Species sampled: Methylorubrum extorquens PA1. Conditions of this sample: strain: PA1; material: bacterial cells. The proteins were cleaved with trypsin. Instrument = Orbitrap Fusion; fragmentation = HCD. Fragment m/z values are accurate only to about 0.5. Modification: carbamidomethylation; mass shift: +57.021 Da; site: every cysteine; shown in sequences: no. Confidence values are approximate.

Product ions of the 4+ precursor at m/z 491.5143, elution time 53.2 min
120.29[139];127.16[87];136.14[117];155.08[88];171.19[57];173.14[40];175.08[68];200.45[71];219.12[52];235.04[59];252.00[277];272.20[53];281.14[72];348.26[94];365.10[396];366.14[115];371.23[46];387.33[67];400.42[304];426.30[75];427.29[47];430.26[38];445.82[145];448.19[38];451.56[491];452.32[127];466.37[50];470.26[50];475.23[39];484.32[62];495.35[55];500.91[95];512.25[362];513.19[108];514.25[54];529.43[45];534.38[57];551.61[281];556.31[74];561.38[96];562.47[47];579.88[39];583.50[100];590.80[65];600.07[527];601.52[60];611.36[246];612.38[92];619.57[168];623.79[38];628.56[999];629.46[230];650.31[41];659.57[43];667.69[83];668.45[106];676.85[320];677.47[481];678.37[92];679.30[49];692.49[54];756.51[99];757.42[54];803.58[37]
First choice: NHLFVPGPTNIPDRVMR, probability 99%
Mods: none; Monoisotopic mass: 1962.0258 Da; Mass error: +1.2 ppm; Bonds covered: 10 of 16; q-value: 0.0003; Protein match: Serine--glyoxylate aminotransferase (KEC54_10185, A0AAX3WMZ9); Precursor neutral mass: 1962.028 Da
Peak assignments: imm(F) (120.29) | y1 (175.08) | b2-NH3 (235.04) | b2 (252.00) | b3-NH3 (348.26) | b3 (365.10) | b3 iso1 (366.14) | y10+++ (400.42) | y12+++ (451.56) | b4-NH3 (495.35) | y8++ (500.91) | b4 (512.25) | b4 iso1 (513.19) | y9++ (551.61) | y4 (561.38) | y4 iso1 (562.47) | y10++ (600.07) | b5 (611.36) | b5 iso1 (612.38) | y11-H2O++ (619.57) | y11++ (628.56) | y12++ (676.85)